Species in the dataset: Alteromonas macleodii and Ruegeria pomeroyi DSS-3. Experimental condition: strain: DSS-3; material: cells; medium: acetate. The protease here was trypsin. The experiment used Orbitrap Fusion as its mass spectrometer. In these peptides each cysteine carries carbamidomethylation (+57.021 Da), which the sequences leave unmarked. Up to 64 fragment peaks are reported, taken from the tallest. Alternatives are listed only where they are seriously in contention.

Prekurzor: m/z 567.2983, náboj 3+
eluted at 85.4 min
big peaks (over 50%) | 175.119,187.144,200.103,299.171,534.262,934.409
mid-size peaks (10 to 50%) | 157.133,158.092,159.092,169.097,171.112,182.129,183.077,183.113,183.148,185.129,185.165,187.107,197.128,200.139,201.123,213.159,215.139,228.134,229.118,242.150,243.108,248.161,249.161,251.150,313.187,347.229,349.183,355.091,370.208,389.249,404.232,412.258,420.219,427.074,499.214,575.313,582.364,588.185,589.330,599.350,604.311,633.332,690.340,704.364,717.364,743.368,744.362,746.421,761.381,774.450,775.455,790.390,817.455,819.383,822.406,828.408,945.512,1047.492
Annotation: 248.161 is y2 +TK, 347.229 is y3 +V, 589.330 is y5 +NQ, 819.383 is y7 +DD, 934.409 is y8 +D, 1047.492 is y9 +L, 200.103 is b2 +AQ, 299.171 is b3 +V, 412.258 is b4 +L, 582.364 is b6 +VA, 183.077 is b2-NH3, 242.150 is VAA internal
Matches: {"AQVLVAALDDDNQVTK": "high"}
PTMs: none; Calculated mass: 1698.8788 Da; Error: -3.4 ppm; Bonds covered: 10 of 15; From protein: Glutathione-regulated potassium-efflux system protein (SPO1424, Q5LTJ0); Organism: Ruegeria pomeroyi; Measured neutral mass: 1698.873 Da; Order taken from the database: A1-Q2, V5-A6, N12-Q13, T15-K16